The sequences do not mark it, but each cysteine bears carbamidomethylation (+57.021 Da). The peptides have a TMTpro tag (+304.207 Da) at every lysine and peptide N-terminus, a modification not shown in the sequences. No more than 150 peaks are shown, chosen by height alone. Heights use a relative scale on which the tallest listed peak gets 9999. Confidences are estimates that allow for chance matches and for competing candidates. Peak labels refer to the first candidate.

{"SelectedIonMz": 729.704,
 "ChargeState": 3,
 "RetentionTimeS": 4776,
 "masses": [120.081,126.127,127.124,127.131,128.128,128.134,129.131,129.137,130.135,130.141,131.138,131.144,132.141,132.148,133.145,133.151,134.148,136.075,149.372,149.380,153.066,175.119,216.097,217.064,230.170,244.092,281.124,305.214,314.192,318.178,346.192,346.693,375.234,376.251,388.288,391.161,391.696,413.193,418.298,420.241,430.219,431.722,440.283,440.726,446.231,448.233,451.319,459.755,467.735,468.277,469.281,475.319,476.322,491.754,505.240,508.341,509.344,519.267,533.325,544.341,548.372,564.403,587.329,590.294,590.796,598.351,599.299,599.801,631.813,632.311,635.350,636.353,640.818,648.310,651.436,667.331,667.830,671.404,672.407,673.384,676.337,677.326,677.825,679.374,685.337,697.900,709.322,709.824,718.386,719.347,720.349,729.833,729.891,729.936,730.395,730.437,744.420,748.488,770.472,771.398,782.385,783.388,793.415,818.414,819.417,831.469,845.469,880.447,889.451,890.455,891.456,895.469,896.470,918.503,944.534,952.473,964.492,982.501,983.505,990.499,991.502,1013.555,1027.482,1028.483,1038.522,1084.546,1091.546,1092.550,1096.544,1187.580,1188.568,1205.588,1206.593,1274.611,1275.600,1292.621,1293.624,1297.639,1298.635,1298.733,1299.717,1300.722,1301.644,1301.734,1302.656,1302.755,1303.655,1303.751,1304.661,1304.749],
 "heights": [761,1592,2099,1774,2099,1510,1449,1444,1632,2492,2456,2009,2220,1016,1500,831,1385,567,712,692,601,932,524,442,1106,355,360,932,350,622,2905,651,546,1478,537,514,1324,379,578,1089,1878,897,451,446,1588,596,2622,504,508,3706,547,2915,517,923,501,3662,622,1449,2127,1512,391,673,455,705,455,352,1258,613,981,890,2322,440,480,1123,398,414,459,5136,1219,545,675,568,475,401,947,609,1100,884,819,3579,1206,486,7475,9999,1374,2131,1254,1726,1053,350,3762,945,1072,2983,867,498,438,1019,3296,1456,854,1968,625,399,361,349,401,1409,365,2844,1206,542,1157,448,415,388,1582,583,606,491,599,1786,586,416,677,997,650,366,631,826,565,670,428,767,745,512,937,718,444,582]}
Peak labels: 451.319 (y1), 508.341 (y2), 671.404 (y3), 770.472 (y4), 1013.555 (y6), 468.277 (b1), 679.374 (b3), 793.415 (b4), 880.447 (b5), 1027.482 (b6), 440.283 (a1), 391.161 (internal FNE), 120.081 (immonium F), 136.075 (immonium Y), 305.214 (intact tag), 126.127 (reporter), 127.124 (reporter), 127.131 (reporter), 128.128 (reporter), 128.134 (reporter), 129.131 (reporter), 129.137 (reporter), 130.135 (reporter), 130.141 (reporter), 131.138 (reporter), 131.144 (reporter), 132.141 (reporter), 132.148 (reporter), 133.145 (reporter), 133.151 (reporter), 134.148 (reporter), 469.281 (b1 isotope), 509.344 (y2 isotope), 672.407 (y3 isotope), 1028.483 (b6 isotope)
Sequences that fit:
#1 YPNNSM(+15.99)FNEVYGK (99%)
Chemical formula: C86[13C]14H149N19[15N]4O29S | Theoretical neutral mass: 2186.0963 Da | Explained intensity: 30% | Bonds covered: 10 of 12 | Protein match: Nonsense-mediated mRNA decay factor SMG7 (SMG7, Q92540) | Residues: 944-956 | Protein's organism: Homo sapiens | Measured neutral mass: 2186.090 Da | Order not shown by the fragments: P2-N3, N8-E9

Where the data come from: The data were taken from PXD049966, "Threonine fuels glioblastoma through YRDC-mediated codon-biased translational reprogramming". Source species: Homo sapiens. Recorded for this sample: strain: GSC456; material: glioblastoma stem cells; health: glioblastoma; fraction: 04. The protein sample was treated with trypsin for digestion. The measurements used Orbitrap Fusion Lumos as the mass spectrometer and HCD for fragmentation.